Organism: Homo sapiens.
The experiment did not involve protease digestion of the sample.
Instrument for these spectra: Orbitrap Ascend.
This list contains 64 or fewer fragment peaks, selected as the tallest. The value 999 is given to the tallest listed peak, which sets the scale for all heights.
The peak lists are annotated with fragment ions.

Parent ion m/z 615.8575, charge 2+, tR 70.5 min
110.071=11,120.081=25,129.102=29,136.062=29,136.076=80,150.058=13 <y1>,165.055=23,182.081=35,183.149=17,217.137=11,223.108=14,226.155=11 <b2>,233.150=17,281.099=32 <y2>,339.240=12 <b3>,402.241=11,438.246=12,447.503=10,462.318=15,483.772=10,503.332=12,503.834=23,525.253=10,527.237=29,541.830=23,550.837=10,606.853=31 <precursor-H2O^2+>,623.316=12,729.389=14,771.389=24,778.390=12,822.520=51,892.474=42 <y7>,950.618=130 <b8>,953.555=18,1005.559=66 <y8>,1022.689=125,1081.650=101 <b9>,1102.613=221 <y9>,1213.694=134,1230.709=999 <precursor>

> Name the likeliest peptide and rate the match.
KPIQRTILMM [very high, 99%]

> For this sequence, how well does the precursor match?
Theory gives m/z 615.8567; the error is then +1.3 ppm.

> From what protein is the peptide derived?
Elongation factor 2 (EEF2, P13639), residues 445 to 454.

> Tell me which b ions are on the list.
b2, b3, b8 and b9.